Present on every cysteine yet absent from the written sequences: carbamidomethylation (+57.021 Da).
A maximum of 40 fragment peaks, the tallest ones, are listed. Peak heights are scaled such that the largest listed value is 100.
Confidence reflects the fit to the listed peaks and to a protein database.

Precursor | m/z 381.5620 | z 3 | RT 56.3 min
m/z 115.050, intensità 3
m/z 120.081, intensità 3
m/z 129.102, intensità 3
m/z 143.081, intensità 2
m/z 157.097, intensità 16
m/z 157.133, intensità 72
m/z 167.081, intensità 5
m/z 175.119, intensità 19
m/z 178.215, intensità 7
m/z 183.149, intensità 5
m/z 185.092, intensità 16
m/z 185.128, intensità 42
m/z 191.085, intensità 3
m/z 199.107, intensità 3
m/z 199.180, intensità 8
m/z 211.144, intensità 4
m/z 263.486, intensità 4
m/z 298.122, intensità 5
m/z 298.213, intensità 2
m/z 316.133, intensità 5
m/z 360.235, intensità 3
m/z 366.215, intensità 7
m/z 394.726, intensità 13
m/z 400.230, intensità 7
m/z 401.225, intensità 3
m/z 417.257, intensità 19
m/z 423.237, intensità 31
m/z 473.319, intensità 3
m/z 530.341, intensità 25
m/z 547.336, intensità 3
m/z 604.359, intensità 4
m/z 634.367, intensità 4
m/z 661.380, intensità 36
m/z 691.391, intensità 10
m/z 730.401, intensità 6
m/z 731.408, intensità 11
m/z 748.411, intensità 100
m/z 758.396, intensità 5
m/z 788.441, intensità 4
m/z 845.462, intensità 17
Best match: ALLPSMIK(+114.04)R, probability 0.99
Formula: C50H91N15O13S
Calculated monoisotopic mass: 1141.6641 Da
Precursor error: +0.0 ppm
Share of listed intensity explained: 80%
Protein match: Dehydrogenase/reductase SDR family member 7B (DHRS7B, Q6IAN0)
Position in protein: 176-184
Organism: Homo sapiens
Measured neutral mass: 1141.664 Da
Peak labels:
mz,ion
157.097,internal-PS-28
157.133,a(2)
167.081,internal-PS-18
175.119,y(1)
183.149,internal-LP-28
185.092,internal-PS
185.128,b(2)
211.144,internal-LP
298.122,internal-PSM-18
298.213,b(3)
316.133,internal-PSM
400.230,y(2)-17
417.257,y(2)
423.237,y(6)(2+)
530.341,y(3)
661.380,y(4)
730.401,y(5)-18
748.411,y(5)
845.462,y(6)

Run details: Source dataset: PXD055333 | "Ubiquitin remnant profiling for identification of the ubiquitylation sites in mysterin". The specimen is from Homo sapiens. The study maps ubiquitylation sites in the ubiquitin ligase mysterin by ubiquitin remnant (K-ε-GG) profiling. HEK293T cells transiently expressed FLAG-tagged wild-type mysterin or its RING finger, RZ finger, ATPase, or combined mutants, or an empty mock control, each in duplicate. Experimental condition: strain: HEK293T; material: cells; genotype: mysterin wild type overexpression; extract: K-ε-GG ubiquitin remnant peptide enrichment. Proteolysis was carried out with trypsin. Data were collected with HCD fragmentation on Orbitrap Fusion Lumos.